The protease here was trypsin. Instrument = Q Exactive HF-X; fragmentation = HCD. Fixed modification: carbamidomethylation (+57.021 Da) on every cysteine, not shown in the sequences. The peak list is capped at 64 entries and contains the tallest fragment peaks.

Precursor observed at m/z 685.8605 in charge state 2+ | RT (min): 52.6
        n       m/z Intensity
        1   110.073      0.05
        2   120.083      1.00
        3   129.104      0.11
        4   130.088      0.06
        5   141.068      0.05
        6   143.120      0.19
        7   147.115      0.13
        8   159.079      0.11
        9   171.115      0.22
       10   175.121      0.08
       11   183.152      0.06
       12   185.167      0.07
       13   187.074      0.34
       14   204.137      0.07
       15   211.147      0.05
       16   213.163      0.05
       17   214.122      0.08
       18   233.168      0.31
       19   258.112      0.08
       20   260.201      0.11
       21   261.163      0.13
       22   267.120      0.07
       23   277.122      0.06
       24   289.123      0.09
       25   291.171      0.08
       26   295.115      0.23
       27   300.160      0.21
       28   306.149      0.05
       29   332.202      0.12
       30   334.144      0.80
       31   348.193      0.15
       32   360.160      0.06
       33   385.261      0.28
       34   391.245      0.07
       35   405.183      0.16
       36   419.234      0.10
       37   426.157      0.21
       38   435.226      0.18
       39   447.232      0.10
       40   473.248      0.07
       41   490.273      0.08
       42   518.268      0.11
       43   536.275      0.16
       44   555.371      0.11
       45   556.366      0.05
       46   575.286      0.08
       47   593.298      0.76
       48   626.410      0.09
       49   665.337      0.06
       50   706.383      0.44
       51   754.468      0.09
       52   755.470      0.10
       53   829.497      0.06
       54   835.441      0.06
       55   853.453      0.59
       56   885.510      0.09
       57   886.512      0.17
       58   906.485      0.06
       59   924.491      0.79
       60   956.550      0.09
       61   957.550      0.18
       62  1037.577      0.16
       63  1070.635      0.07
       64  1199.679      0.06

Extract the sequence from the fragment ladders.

The precursor has m/z 685.8605 and charge 2+, which gives a neutral mass of 1369.706 Da.

y fragments, read from the C-terminus, starting with one water and one proton (19.018):
y1 147.115: +128.097 = K
y2 204.137: +57.022 = G
y3 291.171: +87.034 = S
y4 348.193: +57.022 = G
y5 435.226: +87.033 = S
y6 536.275: +101.049 = T
y7 593.298: +57.023 = G
y8 706.383: +113.085 = L/I
y9 853.453: +147.070 = F
y10 924.491: +71.038 = A
y11 1037.577: +113.086 = L/I
End of the y ladder to MH+: 333.14 = a gap that could be F + W

b series, read from the N-terminus, beginning at a proton (1.007):
b(n) 187.074: +186.067 = a gap that could be W, or A + D, or E + G
b(n) 334.144: +147.070 = F
b(n) 447.232: +113.088 = L/I
b(n) 518.268: +71.036 = A
b(n) 665.337: +147.069 = F
b(n) 835.441: +170.104 = a gap that could be A + V, or G + L/I

These steps get as far as <186.067>FLAFLGTSGSGK, leaving the gaps open. L stands for leucine or isoleucine, which have the same mass.

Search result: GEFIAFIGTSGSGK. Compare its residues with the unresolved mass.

GE weighs 186.064, for the gap of 186.067.
The whole peptide comes to 1369.688 Da, against 1369.706 measured.

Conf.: very strong
Annotated peaks:
120.08 → imm(F)
129.10 → y1-H2O+
130.09 → y1-NH3+
147.12 → y1+
159.08 → a2+
187.07 → b2+
204.14 → y2+
233.17 → internal-FI-CO
261.16 → internal-FI
277.12 → internal-EF
291.17 → y3+
306.15 → a3+
332.20 → internal-FIA
334.14 → b3+
348.19 → y4+
419.23 → a4+
435.23 → y5+
447.23 → b4+
490.27 → a5+
518.27 → b5+
536.28 → y6+
575.29 → y7-H2O+
593.30 → y7+
665.34 → b6+
706.38 → y8+
835.44 → b8+
853.45 → y9+
906.49 → y10-H2O+
924.49 → y10+
1037.58 → y11+
Probably co-isolated: AVELAMQAGIPLR (2+), giving b2+ 171.12, y1+ 175.12, b3+ 300.16, y3+ 385.26, y5+ 555.37, y6+ 626.41, y7+ 754.47, y8+ 885.51, y9+ 956.55